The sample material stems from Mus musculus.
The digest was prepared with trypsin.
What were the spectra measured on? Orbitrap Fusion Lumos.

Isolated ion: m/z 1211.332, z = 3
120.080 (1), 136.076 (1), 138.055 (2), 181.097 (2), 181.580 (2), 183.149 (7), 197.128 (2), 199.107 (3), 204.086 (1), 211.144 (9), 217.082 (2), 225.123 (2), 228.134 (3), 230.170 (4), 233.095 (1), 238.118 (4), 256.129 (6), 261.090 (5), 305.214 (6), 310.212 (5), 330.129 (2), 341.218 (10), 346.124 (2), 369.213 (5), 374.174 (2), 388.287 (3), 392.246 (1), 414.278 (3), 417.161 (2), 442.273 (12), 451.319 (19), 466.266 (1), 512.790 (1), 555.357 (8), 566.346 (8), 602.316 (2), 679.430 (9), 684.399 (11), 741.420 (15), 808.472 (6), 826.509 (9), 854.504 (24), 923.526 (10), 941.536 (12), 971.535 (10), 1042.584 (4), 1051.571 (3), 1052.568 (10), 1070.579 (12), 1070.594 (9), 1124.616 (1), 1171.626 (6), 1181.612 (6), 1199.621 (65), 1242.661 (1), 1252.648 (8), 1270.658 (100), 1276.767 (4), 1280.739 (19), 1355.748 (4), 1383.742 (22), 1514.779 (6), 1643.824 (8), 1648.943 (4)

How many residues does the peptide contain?
The peptide has 27 residues.

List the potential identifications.
[+304.2071]-HLEGLSEEAIMELNLPTGIPIVYELDK[+304.2071]
Certainty: high
Lower-ranked matches: none

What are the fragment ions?
mz,ion
136.076,Imm-Y
181.097,PT-H2O internal
183.149,LP-CO internal
199.107,PT internal
211.144,LP internal
217.082,SE internal
228.134,LN internal
233.095,ME-CO internal
238.118,PTG-H2O internal
256.129,PTG internal
261.090,ME internal
305.214,cleaved tag
310.212,PIV internal
330.129,EEA internal
341.218,LNL internal
346.124,SEE internal
369.213,LPTG internal
374.174,IME internal
414.278,a1
417.161,SEEA internal
442.273,b1
451.319,y1
466.266,PTGIP internal
555.357,b2
566.346,y2
602.316,PIVYE internal
679.430,y3
684.399,b3
741.420,b4
808.472,y4
826.509,a5
854.504,b5
923.526,b6-H2O
941.536,b6
971.535,y5
1042.584,a7
1052.568,b7-H2O
1070.579,b7
1171.626,a8
1181.612,b8-H2O
1199.621,b8
1242.661,a9
1252.648,b9-H2O
1270.658,b9
1280.739,y8
1355.748,a10
1383.742,b10
1514.779,b11
1643.824,b12
1648.943,y12

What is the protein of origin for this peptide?
Phosphoglycerate mutase 1 (Pgam1, Q9DBJ1), residues 196 to 222.